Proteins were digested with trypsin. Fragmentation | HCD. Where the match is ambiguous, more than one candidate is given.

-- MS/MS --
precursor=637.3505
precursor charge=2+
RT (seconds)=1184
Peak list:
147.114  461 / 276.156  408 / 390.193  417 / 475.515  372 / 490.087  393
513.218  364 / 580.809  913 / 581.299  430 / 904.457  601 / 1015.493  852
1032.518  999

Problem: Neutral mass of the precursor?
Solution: Taking the proton mass 1.00728 off the m/z and then multiplying by 2 gives 1272.686 Da.

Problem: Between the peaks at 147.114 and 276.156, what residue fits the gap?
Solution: Gap: 129.042 | Match: glutamate (E) | Residue mass: 129.043

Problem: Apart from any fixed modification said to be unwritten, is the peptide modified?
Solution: Yes, the peptide carries carbamidomethylation on C4.

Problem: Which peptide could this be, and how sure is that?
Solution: IKQC[+57.0215]QLLNEK
Confidence: 99%

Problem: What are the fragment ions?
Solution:
- 147.114: y1
- 276.156: y2
- 580.809: y9++
- 904.457: y7
- 1015.493: y8-NH3
- 1032.518: y8

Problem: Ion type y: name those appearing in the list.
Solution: y1, y2, y7, y8 and y9.